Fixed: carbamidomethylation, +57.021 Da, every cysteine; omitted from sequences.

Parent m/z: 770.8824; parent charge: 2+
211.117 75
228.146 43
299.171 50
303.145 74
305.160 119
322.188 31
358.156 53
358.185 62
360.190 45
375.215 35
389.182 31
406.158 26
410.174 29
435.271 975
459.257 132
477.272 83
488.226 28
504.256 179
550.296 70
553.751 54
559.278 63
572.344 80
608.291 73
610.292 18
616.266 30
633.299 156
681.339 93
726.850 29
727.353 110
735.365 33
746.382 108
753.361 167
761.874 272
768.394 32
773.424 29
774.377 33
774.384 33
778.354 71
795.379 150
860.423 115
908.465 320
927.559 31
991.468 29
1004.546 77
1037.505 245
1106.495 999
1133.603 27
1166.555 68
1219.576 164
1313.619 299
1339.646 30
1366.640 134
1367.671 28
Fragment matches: b2-NH3 (211.12) | b2 (228.15) | y2-NH3 (305.16) | y2 (322.19) | b3-NH3 (358.19) | b3 (375.22) | int FEE (406.16) | y3 (435.27) | b4 (504.26) | y4 (550.30) | b9^2 (553.75) | b10^2 (610.29) | b5-NH3 (616.27) | b5 (633.30) | y5 (681.34) | y11-NH3^2 (726.85) | y11^2 (735.37) | b6 (746.38) | parent-H2O^2 (761.87) | y6-NH3 (778.35) | y6 (795.38) | b7 (860.42) | y7 (908.47) | b8 (991.47) | y8 (1037.51) | b9 (1106.50) | y9 (1166.56) | b10 (1219.58) | y10 (1313.62) | b11 (1366.64)
Peptide matches:
* ARFEELNMDLFR (0.99)
Mods: none; Calculated monoisotopic mass: 1539.7504 Da; Error: -0.1 ppm; Matched intensity: 79%; Bonds covered: 11 of 11; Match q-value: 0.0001; Neutral mass: 1539.750 Da

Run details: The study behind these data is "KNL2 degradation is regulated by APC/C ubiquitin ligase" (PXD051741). The sample is from Arabidopsis thaliana. Sample conditions: extract: IgG bead affinity purification, in-gel tryptic digest. The digestion used trypsin. MS/MS acquired on maXis.